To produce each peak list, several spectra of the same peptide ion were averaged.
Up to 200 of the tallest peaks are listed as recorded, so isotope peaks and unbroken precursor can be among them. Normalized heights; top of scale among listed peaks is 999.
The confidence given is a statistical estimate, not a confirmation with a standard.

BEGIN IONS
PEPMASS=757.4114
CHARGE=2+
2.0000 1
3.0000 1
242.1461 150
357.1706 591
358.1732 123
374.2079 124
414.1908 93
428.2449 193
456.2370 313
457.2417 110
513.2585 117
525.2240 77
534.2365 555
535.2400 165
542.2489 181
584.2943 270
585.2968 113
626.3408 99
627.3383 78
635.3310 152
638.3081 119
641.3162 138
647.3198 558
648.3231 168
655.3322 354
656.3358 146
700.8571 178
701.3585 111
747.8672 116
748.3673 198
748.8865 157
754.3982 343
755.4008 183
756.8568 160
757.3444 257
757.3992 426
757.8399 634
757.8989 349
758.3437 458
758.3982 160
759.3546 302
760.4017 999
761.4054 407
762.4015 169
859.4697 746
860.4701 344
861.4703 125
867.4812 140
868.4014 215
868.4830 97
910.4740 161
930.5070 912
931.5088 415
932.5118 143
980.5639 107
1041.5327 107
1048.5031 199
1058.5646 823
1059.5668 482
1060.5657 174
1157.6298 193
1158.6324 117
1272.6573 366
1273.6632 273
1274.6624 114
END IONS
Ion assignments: 374.21 y(3) +AQR, 534.24 y(4) +C[+57.0215], 647.32 y(5) +I, 760.40 y(6) +L, 859.47 y(7) +V, 930.51 y(8) +A, 1058.56 y(9) +Q, 1157.63 y(10) +V, 1272.66 y(11) +D, 700.86 y(12)(2+) +Q, 242.15 b(2) +IQ, 357.17 b(3) +D, 456.24 b(4) +V, 584.29 b(5) +Q, 655.33 b(6) +A, 754.40 b(7) +V, 867.48 b(8) +L, 980.56 b(9) +I, 1041.53 y(9)-17, 638.31 b(6)-17, 428.24 a(4), 627.34 a(6), 748.89 precursor-17(2+), 757.40 precursor(2+), 414.19 internal-DVQA, 358.17 b(3) M+1, 457.24 b(4) M+1, 535.24 y(4) M+1, 585.30 b(5) M+1, 648.32 y(5) M+1, 656.34 b(6) M+1, 701.36 y(12)(2+) M+1, 755.40 b(7) M+1, 757.90 precursor(2+) M+1, 758.40 precursor(2+) M+2, 761.41 y(6) M+1, 762.40 y(6) M+2, 860.47 y(7) M+1, 861.47 y(7) M+2, 868.48 b(8) M+1, 931.51 y(8) M+1, 932.51 y(8) M+2, 1059.57 y(9) M+1, 1060.57 y(9) M+2, 1158.63 y(10) M+1, 1273.66 y(11) M+1, 1274.66 y(11) M+2
Rank 1: IQDVQAVLIC[+57.0215]AQR, confident
Modifications: carbamidomethylation on C10 | Intensity explained: 79%

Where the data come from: Taxonomy: Zea mays. Note that fragmentation was by CID.